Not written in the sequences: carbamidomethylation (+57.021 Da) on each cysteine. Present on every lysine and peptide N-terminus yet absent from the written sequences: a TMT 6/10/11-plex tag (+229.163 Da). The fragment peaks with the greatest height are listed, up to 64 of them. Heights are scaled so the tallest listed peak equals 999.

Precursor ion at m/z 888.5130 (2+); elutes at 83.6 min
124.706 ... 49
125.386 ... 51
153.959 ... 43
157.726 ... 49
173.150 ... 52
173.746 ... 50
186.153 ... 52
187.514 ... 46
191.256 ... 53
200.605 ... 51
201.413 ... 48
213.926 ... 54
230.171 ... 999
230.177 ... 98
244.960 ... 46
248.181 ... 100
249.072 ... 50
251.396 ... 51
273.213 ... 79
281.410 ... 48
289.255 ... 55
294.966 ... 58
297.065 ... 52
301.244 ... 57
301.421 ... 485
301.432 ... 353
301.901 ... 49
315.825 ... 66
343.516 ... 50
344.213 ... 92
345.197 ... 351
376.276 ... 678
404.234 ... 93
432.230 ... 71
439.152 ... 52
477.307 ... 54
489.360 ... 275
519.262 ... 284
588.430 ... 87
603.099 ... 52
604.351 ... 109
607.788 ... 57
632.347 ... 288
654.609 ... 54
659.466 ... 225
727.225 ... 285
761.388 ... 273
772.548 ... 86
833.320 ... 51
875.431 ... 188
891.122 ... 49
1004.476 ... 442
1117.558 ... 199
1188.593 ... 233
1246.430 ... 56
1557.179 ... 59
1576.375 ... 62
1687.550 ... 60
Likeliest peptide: DSSLENEIAVLK
Probability correct: 0.99
Lower-ranked matches: none in contention
PTMs: only the fixed ones
Molecular formula: C72[13C]8H136N16[15N]2O26
Precursor mass error: +1.8 ppm
Explained intensity: 60%
Backbone bonds with an ion: 11 of 11
Protein match: Calcium/calmodulin-dependent protein kinase type 1G (Camk1g, Q91VB2)
Position in protein: 62-73
Order not fixed by the main ion series: none
Fragment annotation: 230.171: intact tag; 345.197: b1; 376.276: y1; 404.234: a2; 432.230: b2; 489.360: y2; 519.262: b3; 588.430: y3; 604.351: a4; 632.347: b4; 659.466: y4; 761.388: b5; 772.548: y5; 875.431: b6; 1004.476: b7; 1117.558: b8; 1188.593: b9

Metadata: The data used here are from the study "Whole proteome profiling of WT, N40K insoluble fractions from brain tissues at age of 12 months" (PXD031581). The sample comes from Mus musculus. Conditions of this sample: run type: fraction series; material: hippocampus; time: 12 months of age; extract: RIPA-insoluble fraction (8 M urea, 2% SDS); tmt mix: wild type and N40K transgenic; fraction: 35. Digestion: trypsin. MS2 spectra: HCD, acquired on Q Exactive HF.